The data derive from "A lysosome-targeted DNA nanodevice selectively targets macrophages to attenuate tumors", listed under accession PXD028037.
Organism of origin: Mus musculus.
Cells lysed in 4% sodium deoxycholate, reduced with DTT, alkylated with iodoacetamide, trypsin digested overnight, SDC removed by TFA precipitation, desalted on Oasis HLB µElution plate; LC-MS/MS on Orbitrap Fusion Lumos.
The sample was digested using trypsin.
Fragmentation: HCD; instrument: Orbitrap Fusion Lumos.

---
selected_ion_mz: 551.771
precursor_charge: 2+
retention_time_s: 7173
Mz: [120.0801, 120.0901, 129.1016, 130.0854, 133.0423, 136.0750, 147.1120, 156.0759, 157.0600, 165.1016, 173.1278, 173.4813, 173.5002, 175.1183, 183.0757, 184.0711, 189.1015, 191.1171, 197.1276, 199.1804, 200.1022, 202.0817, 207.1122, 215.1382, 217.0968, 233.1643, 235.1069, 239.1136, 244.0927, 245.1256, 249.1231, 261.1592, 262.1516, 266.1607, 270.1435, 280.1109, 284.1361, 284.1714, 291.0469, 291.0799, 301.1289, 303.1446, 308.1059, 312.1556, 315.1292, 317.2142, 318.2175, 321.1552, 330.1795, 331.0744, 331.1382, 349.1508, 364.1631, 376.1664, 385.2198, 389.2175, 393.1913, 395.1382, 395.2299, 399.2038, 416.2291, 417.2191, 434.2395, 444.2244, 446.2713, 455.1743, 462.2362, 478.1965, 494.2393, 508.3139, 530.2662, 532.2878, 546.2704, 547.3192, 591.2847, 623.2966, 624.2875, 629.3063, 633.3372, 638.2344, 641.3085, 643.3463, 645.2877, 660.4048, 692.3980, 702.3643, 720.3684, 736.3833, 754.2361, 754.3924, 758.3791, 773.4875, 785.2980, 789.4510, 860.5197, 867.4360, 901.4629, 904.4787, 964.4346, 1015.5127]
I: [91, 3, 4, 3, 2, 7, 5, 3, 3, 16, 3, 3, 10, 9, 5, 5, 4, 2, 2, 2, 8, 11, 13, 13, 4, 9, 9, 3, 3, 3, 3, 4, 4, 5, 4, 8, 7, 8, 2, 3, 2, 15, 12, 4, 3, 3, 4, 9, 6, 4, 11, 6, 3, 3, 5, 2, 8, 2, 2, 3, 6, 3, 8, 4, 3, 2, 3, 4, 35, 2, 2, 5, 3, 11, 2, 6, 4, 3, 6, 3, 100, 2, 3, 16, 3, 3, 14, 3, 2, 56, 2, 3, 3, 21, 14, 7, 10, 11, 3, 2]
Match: GGSFLFTMSR
Confidence: confident
Formula: C49H75N13O14S
Calculated monoisotopic mass: 1101.5277 Da
Share of listed intensity explained: 54%
Bond coverage: 7 of 9
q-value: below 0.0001
Species: Mus musculus
Neutral mass: 1101.527 Da
Stretches of unproven order: G1-S3
Ions assigned: 120.0801 [imm(F)], 175.1183 [y1], 184.0711 [b3-18], 202.0817 [b3], 207.1122 [int SF-28], 217.0968 [int SF-18], 233.1643 [int FL-28], 235.1069 [int SF], 245.1256 [y2-17], 249.1231 [int FT], 261.1592 [int FL], 262.1516 [y2], 312.1556 [y5-18^2+], 321.1552 [y5^2+], 331.1382 [b4-18], 349.1508 [b4], 376.1664 [y3-17], 393.1913 [y3], 434.2395 [a5], 444.2244 [b5-18], 462.2362 [b5], 494.2393 [y4], 623.2966 [y5-18], 624.2875 [y5-17], 641.3085 [y5], 736.3833 [y6-18], 754.3924 [y6], 901.4629 [y7]
Probable co-eluting peptide: FC[+57.0215]FSNEFSTFTHK, charge 3, m/z 551.25; its peaks: 147.1120 [y1], 284.1714 [y2], 308.1059 [b2], 385.2198 [y3], 455.1743 [b3], 532.2878 [y4], 633.3372 [y5], 720.3684 [y6], 785.2980 [b6], 867.4360 [y7]